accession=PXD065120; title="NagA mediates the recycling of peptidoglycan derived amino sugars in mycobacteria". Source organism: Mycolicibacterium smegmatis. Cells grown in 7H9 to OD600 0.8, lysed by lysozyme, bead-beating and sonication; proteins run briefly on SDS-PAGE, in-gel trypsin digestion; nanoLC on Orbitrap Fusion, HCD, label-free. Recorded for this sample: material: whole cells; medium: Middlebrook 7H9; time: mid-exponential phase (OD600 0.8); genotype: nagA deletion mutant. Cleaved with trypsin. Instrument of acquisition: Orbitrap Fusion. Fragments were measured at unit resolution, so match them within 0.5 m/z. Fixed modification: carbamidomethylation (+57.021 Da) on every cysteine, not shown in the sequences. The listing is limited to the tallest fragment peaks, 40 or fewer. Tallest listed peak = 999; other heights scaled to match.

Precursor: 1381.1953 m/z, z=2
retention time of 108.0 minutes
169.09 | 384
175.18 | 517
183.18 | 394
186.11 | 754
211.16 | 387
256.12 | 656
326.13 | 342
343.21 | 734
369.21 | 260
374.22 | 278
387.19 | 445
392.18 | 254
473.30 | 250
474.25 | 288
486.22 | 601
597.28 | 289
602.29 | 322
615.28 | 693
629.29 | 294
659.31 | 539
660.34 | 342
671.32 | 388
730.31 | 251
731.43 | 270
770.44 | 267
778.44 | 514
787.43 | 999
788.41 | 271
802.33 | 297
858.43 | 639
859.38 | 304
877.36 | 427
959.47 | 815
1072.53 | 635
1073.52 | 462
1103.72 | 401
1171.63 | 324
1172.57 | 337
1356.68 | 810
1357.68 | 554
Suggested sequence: ANVPASMVEYVIMGQVLTAGAGQMPAR (99%)
Modified residues: none
Precursor mass error: -0.0 ppm
Share of listed intensity explained: 57%
Cleavages seen: 15 of 26
Source protein: Probable acetyl-CoA acetyltransferase (MSMEG_4920, A0R1Y7)
Protein's organism: Mycolicibacterium smegmatis
Precursor neutral mass: 2760.376 Da
Matched peaks: 169.09: b(2)-NH3; 175.18: y(1); 186.11: b(2); 343.21: y(3); 474.25: y(4); 602.29: y(5); 659.31: y(6); 671.32: b(7); 730.31: y(7); 770.44: b(8); 787.43: y(8); 788.41: y(8) iso1; 858.43: y(9); 859.38: y(9) iso1; 959.47: y(10); 1072.53: y(11); 1073.52: y(11) iso1; 1171.63: y(12); 1356.68: y(14); 1357.68: y(14) iso1